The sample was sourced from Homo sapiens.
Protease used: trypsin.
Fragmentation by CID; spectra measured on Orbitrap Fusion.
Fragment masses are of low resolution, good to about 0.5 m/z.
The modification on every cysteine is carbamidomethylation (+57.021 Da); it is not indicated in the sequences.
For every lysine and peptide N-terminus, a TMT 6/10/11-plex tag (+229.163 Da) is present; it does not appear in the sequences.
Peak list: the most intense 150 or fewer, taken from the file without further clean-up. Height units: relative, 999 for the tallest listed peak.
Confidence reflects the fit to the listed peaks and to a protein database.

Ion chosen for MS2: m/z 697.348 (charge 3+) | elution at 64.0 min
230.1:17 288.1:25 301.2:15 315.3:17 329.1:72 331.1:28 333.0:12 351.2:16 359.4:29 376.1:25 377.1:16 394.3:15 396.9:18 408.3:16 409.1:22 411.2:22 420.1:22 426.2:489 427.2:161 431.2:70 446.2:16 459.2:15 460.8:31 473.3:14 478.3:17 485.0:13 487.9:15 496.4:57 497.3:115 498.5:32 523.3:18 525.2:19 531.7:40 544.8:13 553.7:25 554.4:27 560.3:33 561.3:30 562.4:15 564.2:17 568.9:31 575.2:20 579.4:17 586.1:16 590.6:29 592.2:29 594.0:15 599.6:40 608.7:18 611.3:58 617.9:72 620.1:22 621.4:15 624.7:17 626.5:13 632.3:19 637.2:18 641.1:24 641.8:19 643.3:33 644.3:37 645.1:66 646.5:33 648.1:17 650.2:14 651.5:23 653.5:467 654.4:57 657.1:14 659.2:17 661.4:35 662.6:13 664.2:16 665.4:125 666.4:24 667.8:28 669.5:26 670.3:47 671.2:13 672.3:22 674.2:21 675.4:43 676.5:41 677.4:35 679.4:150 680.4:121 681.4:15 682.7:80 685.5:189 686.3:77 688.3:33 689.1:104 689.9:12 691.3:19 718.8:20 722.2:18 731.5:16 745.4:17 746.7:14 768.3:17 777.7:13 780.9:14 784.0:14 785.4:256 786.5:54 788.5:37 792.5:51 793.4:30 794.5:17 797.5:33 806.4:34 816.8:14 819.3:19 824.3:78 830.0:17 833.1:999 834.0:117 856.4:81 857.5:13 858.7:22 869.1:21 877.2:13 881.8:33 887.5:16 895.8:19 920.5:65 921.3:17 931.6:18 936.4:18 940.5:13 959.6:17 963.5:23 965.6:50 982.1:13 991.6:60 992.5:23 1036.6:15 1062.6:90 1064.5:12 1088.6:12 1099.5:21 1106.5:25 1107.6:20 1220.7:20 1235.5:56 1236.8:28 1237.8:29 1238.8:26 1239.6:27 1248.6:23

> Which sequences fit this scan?
TSSSSLQADQASSNAPGPR, near certain

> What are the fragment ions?
y4 (426.2), y4 isotope (427.2), y5 (497.3), y5 isotope (498.5), b4 (592.2), y6 (611.3), b10++ (617.9), b11++ (653.5), b5-H2O (661.4), b5 (679.4), y8 (785.4), y8 isotope (786.5), b6 (792.5), b15++ (833.1), y9 (856.4), y9 isotope (857.5), b7 (920.5), b7 isotope (921.3), b8 (991.6), b8 isotope (992.5), y11 (1099.5)

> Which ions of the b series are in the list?
b4, b5, b6, b7, b8, b10, b11 and b15.